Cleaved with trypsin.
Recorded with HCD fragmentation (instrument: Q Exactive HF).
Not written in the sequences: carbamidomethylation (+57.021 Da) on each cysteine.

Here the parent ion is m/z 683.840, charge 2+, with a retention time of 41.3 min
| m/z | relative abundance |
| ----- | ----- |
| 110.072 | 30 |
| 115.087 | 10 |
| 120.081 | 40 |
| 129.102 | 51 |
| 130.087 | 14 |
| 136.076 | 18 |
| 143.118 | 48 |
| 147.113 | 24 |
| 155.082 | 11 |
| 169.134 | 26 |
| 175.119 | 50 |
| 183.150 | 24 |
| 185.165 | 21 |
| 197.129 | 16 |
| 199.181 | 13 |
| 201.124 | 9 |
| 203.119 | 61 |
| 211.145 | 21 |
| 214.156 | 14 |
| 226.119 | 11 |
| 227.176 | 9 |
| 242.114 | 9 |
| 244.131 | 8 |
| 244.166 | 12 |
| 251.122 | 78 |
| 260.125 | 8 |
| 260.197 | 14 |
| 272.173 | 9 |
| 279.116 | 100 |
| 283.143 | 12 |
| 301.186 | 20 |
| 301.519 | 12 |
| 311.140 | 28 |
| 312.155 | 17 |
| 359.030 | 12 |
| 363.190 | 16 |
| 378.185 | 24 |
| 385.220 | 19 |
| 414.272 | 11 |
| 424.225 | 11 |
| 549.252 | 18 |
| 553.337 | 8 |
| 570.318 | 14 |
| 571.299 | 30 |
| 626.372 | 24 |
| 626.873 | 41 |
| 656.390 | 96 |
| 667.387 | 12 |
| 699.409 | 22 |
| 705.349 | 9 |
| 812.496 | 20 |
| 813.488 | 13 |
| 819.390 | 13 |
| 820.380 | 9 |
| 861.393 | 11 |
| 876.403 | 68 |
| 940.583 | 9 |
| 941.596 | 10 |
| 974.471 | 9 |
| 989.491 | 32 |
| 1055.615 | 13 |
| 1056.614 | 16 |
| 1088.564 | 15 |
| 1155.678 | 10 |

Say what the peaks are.
147.11 is y1 +K, 363.19 is y3 +SE, 549.25 is y5 +GE, 705.35 is y7 +GV, 819.39 is y9 +GG, 876.40 is y10 +G, 989.49 is y11 +I, 1088.56 is y12 +V, 279.12 is b2 +FM, 378.19 is b3 +V, 129.10 is y1-H2O, 130.09 is y1-NH3, 251.12 is a2, 120.08 is imm. F

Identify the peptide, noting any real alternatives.
FMVIGGGGVGESEK, 0.99
Apparently also in the isolation window: IPVDKIGEVIGPK (2+, m/z 682.91): 211.15 is b2, 244.17 is y2, 301.19 is y3, 414.27 is y4, 553.34 is b5, 699.41 is y7, 940.58 is y9, 1055.62 is y10